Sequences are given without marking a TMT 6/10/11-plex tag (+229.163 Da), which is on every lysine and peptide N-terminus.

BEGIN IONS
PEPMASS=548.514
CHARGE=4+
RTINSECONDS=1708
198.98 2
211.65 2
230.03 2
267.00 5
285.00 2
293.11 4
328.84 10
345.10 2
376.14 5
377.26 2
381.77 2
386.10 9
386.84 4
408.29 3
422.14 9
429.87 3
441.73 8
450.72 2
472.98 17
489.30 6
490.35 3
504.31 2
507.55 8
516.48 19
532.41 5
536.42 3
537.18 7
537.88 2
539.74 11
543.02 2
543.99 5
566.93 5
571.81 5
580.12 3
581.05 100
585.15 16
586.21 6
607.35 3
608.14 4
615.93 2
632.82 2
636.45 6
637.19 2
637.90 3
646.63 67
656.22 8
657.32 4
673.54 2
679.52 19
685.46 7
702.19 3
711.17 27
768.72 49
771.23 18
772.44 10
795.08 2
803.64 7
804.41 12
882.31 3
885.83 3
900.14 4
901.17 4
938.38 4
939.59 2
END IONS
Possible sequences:
- DKLESEMEDAYHEH | almost certain, 99%
Modified residues: only the fixed ones
Calculated mass: 2190.0305 Da
Share of listed intensity explained: 64%
Backbone bonds with an ion: 8 of 13
Protein's organism: Homo sapiens
Peptide ends: one end was not made by the enzyme
Residues the ladder does not order: K2-E4, S5-M7, E13-H14
Annotated peaks:
* 285.00 = y2
* 328.84 = y5^2
* 345.10 = b1
* 386.10 = y6^2
* 422.14 = y3
* 441.73 = y7-H2O^2
* 450.72 = y7^2
* 472.98 = b4^2
* 516.48 = b5^2 or y8^2
* 581.05 = y9^2 or b6^2
* 585.15 = y4
* 586.21 = y4 isotope
* 646.63 = b7^2
* 656.22 = y5
* 657.32 = y5 isotope
* 711.17 = b8^2
* 768.72 = b9^2
* 771.23 = y6

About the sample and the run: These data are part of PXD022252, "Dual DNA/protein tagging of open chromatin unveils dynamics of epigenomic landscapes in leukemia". The sample was taken from Homo sapiens. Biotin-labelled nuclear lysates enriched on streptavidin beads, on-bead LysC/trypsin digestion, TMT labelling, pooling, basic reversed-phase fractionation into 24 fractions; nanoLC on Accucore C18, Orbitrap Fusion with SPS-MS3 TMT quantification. Experimental condition: material: nuclear lysate; extract: streptavidin enrichment of biotin-tagged chromatin proteins. Digestion: trypsin. The spectra come from LTQ Orbitrap, and fragmentation was by CID. Fragments were measured at unit resolution, so match them within 0.5 m/z.